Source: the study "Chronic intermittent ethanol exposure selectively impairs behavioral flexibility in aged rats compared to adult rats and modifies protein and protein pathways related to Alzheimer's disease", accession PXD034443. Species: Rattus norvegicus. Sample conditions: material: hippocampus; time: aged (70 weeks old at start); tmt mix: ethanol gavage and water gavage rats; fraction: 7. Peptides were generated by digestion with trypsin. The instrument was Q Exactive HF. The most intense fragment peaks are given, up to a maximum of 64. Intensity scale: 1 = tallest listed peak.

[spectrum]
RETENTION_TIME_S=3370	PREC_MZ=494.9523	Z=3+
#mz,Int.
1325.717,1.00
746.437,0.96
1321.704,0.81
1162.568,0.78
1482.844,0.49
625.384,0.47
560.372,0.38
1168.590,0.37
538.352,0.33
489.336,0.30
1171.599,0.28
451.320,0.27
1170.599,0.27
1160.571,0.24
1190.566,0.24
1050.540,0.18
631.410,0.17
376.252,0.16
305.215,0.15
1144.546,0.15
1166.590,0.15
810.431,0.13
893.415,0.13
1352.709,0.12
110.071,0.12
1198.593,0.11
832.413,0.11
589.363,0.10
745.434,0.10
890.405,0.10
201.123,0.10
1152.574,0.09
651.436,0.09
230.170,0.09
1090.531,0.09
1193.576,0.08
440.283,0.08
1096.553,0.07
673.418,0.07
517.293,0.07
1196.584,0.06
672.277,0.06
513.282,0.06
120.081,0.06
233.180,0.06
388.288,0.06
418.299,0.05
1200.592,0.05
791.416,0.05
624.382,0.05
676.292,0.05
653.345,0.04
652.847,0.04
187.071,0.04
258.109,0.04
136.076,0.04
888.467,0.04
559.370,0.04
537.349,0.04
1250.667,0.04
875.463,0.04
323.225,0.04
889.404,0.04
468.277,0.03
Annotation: 451.320 -> y1, 538.352 -> y2, 651.436 -> y3, 468.277 -> b1, 832.413 -> b4, 440.283 -> a1, 1482.844 -> precursor, 136.076 -> Imm-Y, 305.215 -> whole tag
Call: (tmtpro)-YQVDLSK(tmtpro) + a sodium ion in place of a proton (+21.982 Da) (site open)
Conf.: 40%
Alternatives: none
Precursor neutral mass: 1481.835 Da